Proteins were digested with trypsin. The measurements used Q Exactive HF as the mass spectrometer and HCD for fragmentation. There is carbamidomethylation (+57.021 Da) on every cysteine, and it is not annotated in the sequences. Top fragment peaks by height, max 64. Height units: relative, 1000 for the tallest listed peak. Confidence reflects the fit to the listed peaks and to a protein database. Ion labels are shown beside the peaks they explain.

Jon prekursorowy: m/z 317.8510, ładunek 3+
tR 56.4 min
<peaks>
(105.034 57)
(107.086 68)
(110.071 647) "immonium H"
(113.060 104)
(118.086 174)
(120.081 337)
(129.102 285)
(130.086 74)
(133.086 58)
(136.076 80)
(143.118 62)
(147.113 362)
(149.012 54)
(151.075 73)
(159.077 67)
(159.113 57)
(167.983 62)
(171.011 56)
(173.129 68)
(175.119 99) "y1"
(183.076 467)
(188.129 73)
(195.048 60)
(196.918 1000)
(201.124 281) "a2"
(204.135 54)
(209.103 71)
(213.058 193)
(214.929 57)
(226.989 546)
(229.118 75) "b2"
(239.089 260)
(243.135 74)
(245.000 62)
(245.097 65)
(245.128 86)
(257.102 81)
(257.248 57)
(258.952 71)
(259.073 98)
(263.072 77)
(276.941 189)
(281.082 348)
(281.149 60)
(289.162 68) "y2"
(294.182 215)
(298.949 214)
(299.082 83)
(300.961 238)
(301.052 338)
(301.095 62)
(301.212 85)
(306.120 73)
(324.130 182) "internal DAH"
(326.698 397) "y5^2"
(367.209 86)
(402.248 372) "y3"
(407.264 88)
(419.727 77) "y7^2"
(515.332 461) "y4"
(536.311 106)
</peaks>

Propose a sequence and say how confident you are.
IDAHLLNR
Confidence: 99%

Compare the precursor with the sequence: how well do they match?
+1.5 ppm, based on a calculated m/z of 317.8505.